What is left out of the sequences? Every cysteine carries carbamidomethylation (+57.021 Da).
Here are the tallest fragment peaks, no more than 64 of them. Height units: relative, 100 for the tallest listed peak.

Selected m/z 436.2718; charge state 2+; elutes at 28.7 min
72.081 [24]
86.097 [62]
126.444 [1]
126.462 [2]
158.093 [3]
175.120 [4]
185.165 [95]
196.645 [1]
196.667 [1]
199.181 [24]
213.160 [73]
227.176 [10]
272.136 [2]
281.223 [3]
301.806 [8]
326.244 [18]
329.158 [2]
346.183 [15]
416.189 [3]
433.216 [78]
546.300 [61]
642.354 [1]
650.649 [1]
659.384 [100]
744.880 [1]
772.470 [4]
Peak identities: y1 175.120, y4 346.183, y5 433.216, y6 546.300, y7 659.384, y8 772.470, b2 213.160, b3 326.244, y1-NH3 158.093, y3-NH3 272.136, y4-NH3 329.158, y5-NH3 416.189, y7-NH3 642.354, a2 185.165, internal IL-CO 199.181, internal IL 227.176, immonium V 72.081, immonium L/I 86.097
Assignment: VILISGGGR
Confidence: secure
PTMs: none | Elemental formula: C38H70N12O11 | Share of listed intensity explained: 97% | Backbone bonds with an ion: 6 of 8 | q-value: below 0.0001 | Observed mass: 870.529 Da

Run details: The sample analysed here came from Sordaria macrospora. The sample: strain: R19027 (wild type); genotype: wild type; genome: PRJNA391581; material: mycelium; time: 7 days; medium: BMM liquid medium; method: trypsin digestion, pH 8. The digestion used trypsin.